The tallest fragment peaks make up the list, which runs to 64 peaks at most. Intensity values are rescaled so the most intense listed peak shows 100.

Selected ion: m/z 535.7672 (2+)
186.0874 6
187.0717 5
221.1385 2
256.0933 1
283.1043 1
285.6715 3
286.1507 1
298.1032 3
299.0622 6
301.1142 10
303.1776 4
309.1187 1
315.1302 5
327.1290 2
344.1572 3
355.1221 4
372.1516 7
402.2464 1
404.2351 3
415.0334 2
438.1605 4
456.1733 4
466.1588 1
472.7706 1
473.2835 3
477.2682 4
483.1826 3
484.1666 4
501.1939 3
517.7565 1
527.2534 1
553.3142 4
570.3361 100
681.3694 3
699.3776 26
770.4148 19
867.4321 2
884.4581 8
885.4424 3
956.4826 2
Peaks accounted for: 303.1776 (y2 +QR); 402.2464 (y3 +V); 473.2835 (y4 +A); 570.3361 (y5 +P); 285.6715 (y5++); 699.3776 (y6 +E); 770.4148 (y7 +A); 885.4424 (y8 +N(deam)); 956.4826 (y9 +A); 186.0874 (b2 +NA); 301.1142 (b3 +N(deam)); 372.1516 (b4 +A); 501.1939 (b5 +E); 286.1507 (y2-NH3); 553.3142 (y5-NH3); 681.3694 (y6-H2O); 867.4321 (y8-H2O); 283.1043 (b3-H2O); 355.1221 (b4-NH3); 483.1826 (b5-H2O); 484.1666 (b5-NH3); 344.1572 (a4); 527.2534 (p-NH3++); 187.0717 (int AN(deam))
Candidates:
- NAN(deam)AEPAVQR: fair, 70%
- N(deam)ANAEPAVQR: speculative, 30%
Localization is not certain.

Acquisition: Material from Homo sapiens was analysed. The proteins had been digested by trypsin. Fragmentation method: HCD.